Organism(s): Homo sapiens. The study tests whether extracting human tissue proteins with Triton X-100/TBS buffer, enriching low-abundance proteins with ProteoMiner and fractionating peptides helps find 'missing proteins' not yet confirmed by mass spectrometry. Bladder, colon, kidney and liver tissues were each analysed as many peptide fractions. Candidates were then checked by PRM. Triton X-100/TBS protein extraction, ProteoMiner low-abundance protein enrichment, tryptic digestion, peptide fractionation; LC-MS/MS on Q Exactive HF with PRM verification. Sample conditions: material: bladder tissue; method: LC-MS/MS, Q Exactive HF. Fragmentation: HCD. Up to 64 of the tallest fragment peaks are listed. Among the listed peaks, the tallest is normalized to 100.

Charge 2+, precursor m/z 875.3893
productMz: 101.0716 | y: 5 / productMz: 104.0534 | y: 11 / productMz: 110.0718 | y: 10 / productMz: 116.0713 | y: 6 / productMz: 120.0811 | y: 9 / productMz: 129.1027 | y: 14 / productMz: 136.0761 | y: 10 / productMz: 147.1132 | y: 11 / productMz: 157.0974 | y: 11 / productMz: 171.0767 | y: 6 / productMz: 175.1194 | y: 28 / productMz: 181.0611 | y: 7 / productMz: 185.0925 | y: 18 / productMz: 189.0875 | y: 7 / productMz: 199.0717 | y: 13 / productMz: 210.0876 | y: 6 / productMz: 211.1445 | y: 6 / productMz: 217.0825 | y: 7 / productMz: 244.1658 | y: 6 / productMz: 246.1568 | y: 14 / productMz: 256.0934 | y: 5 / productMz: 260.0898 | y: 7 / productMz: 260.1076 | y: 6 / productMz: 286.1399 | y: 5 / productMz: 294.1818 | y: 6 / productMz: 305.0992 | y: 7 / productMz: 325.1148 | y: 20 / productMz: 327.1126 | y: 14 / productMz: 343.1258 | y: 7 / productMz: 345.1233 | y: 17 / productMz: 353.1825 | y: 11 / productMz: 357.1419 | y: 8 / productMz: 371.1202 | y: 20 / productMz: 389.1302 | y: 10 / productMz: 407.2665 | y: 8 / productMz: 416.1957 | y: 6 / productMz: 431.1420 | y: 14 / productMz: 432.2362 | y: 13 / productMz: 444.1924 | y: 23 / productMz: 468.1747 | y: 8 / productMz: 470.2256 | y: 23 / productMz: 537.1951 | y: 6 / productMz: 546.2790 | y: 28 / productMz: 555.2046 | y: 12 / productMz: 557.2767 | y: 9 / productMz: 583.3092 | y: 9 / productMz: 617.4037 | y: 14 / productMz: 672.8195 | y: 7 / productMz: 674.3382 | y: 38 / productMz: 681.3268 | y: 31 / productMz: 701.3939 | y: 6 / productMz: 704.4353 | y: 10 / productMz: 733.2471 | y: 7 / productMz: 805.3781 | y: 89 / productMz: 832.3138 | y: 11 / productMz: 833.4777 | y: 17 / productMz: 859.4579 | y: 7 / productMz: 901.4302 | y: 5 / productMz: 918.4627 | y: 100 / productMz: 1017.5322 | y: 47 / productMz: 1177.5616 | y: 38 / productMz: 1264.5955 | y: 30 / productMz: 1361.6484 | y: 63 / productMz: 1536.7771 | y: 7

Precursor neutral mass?
With 1.00728 as the proton mass, (m/z − 1.00728) × 2 = 1748.764 Da.

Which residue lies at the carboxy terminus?
Arginine (R)

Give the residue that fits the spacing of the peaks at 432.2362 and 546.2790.
Observed difference: 114.0428. Matching residue: asparagine (N). Residue mass: 114.0429.

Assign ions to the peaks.
ion	m/z
y(1) +R	175.1194
y(2) +A	246.1568
y(3) +W	432.2362
y(4) +N	546.2790
y(5) +Q	674.3382
y(6) +M	805.3781
y(7) +I	918.4627
y(8) +V	1017.5322
y(9) +C(cam)	1177.5616
y(10) +S	1264.5955
y(11) +P	1361.6484
y(11)++	681.3268
b(2) +ES	217.0825
b(4) +GD	389.1302
b(7) +PSC(cam)	733.2471
b(8) +V	832.3138
y(7)-NH3	901.4302
y(11)-NH3++	672.8195
b(2)-H2O	199.0717
b(3)-H2O	256.0934
b(4)-H2O	371.1202
b(5)-H2O	468.1747
b(6)-H2O	555.2046
a(2)	189.0875
int PS-CO	157.0974
int PS	185.0925
int SGD	260.0898
int C(cam)V	260.1076
int PSC(cam)-H2O	327.1126
int PSC(cam)	345.1233
int SGDP	357.1419
int PSC(cam)V	444.1924
int PSC(cam)VI	557.2767
Q immonium	101.0716
M immonium	104.0534

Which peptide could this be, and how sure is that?
ESGDPSC(cam)VIMQNWAR
Assignment confidence: 0.99

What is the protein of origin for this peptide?
Spliceosome associated factor 3, U4/U6 recycling protein (SART3, Q15020), residues 466 to 480.

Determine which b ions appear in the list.
b2, b4, b7 and b8.

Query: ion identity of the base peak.
The ion observed at m/z 918.4627 is y(7). It represents the last 7 residues (IMQNWAR), charge 1+.

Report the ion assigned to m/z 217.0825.
m/z 217.0825 represents b(2), namely the first 2 residues (ES), charge 1+.